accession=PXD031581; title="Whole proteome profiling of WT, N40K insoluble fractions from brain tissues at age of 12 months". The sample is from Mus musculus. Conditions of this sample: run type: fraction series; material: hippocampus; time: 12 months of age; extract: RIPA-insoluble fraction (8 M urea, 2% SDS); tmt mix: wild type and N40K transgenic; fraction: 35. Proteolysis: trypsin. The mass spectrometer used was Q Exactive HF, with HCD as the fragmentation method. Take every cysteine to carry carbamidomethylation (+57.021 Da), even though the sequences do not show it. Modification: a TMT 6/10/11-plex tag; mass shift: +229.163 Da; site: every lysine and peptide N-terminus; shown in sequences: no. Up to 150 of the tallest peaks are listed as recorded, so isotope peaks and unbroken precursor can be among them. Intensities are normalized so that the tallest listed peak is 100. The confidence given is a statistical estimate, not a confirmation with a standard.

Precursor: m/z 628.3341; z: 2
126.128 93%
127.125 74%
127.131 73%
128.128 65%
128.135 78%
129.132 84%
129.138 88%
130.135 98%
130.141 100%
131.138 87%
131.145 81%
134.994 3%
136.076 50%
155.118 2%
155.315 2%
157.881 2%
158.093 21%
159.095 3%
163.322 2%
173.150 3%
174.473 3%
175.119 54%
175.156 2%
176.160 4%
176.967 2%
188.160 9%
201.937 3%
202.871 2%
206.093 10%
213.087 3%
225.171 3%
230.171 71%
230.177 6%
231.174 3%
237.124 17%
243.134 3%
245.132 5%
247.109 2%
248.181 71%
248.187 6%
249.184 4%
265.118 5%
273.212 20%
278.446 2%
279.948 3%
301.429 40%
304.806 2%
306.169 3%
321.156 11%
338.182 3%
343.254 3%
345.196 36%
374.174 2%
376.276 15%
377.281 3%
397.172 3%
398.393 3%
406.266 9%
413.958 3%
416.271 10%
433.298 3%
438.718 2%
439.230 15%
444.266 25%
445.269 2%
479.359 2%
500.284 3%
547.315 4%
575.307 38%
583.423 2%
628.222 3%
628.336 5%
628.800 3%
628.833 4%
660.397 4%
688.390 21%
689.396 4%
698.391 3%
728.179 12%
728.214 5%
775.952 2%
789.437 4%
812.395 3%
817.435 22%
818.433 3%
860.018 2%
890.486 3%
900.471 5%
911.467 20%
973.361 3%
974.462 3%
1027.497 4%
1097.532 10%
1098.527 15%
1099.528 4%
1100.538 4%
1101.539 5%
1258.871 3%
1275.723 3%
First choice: DVMLETYR [0.99]
Modifications: only the fixed ones | Bond coverage: 7 of 7 | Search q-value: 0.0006 | Observed mass: 1254.654 Da
Peak assignments:
m/z 130.141: reporter
m/z 130.135: reporter
m/z 126.128: reporter
m/z 129.138: reporter
m/z 131.138: reporter
m/z 129.132: reporter
m/z 131.145: reporter
m/z 128.135: reporter
m/z 127.125: reporter
m/z 127.131: reporter
m/z 230.171: tag ion
m/z 128.128: reporter
m/z 175.119: y1
m/z 136.076: Imm-Y
m/z 575.307: b3
m/z 345.196: b1
m/z 444.266: b2
m/z 817.435: b5
m/z 158.093: y1-17
m/z 688.390: b4
m/z 911.467: y7
m/z 237.124: int(TY-28)
m/z 439.230: y3
m/z 321.156: y2-17
m/z 416.271: a2
m/z 265.118: int(TY)
m/z 628.336: precursor^2+
m/z 900.471: b6-18
m/z 245.132: int(ML)
m/z 689.396: b4 iso1
m/z 547.315: a3
m/z 789.437: a5
m/z 628.833: precursor^2+ iso1
m/z 660.397: a4
m/z 231.174: tag ion iso1
m/z 338.182: y2
m/z 243.134: int(LE)
m/z 812.395: y6
m/z 818.433: b5 iso1
m/z 159.095: y1-17 iso1
m/z 374.174: int(MLE)
m/z 247.109: int(TY-18)
m/z 445.269: b2 iso1